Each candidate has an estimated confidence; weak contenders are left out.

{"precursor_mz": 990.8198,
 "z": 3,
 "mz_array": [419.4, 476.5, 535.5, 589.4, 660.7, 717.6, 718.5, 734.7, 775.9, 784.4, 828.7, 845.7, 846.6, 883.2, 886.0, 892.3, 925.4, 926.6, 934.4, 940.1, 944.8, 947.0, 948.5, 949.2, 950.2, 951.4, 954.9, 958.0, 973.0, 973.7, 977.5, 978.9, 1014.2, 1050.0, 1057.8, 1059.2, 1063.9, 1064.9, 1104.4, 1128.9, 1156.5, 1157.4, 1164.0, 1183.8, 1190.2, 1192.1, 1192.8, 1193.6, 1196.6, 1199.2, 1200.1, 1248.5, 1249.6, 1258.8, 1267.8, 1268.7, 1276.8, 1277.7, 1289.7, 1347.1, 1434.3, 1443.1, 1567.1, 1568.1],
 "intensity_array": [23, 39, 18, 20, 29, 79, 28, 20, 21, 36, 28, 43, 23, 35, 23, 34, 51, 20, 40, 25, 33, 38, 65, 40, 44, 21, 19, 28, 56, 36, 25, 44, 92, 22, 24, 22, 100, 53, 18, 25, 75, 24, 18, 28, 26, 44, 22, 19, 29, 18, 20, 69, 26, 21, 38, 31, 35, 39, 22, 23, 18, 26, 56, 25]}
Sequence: GVTVAM(+15.99)SLEEAYEAVDTMLVQGALGSAGGK
Posterior probability: 90%
PTMs: oxidation on M6
Molecular formula: C126H208N32O46S2
Mass error: +0.5 ppm
Matched intensity: 44%
Bonds covered: 12 of 29
Precursor neutral mass: 2969.438 Da
Residues the ladder does not order: G1-A11, E13-A14, V15-T17, S26-K30
Peak labels: 419.4 [y5] | 476.5 [y6] | 589.4 [y7] | 660.7 [y8] | 717.6 [y9] | 718.5 [y9 iso1] | 734.7 [b14^2+] | 828.7 [y10-NH3] | 845.7 [y10] | 846.6 [y10 iso1] | 883.2 [b17-H2O^2+] | 892.3 [b17^2+] | 934.4 [y19^2+] | 944.8 [y11] | 1014.2 [b19^2+] | 1057.8 [y12] | 1063.9 [b20^2+] | 1156.5 [b22^2+] | 1248.5 [b24^2+] | 1267.8 [b12] | 1268.7 [b12 iso1] | 1276.8 [b25^2+] | 1347.1 [b27-H2O^2+]

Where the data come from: Origin (species): Selaginella moellendorffii. Enzymatic digestion was performed using trypsin. Instrument of acquisition: Orbitrap Fusion Lumos. Fragment masses are of low resolution, good to about 0.5 m/z.